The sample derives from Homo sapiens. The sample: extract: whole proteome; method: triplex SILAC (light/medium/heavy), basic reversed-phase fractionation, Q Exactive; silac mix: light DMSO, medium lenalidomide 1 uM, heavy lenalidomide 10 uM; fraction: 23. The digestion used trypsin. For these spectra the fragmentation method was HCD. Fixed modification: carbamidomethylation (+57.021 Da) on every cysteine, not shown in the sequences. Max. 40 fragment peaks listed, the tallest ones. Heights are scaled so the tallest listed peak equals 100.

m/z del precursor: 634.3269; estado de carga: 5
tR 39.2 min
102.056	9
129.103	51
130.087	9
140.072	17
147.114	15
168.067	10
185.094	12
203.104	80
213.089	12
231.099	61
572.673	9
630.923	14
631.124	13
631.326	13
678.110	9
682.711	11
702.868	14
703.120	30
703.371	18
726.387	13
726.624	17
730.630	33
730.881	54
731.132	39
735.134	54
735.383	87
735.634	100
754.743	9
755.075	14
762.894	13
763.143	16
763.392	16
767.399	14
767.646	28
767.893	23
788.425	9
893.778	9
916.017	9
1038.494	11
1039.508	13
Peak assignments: 147.114 [y1]; 572.673 [y15+++]; 916.017 [y16++]; 682.711 [y18+++]; 754.743 [y20+++]; 788.425 [y21+++]; 231.099 [b2]; 129.103 [y1-H2O]; 130.087 [y1-NH3]; 213.089 [b2-H2O]; 203.104 [a2]; 630.923 [precursor-NH3^5]; 102.056 [immonium E]; 631.124 [precursor-NH3^5 iso1]; 631.326 [precursor-NH3^5 iso2]; 755.075 [y20+++ iso1]
Likeliest peptide: TEETSKETSESQDSEKENTKKDLLGIIK (good, 90%)
Modifications: none; Calculated monoisotopic mass: 3166.5729 Da; Share of listed intensity explained: 34%; Bond coverage: 7 of 27; Protein: Small ribosomal subunit protein mS31 (MRPS31, Q92665); Residues whose order the peaks leave open: T1-E2, E3-E7, S9-E10, S11-Q12, S14-I27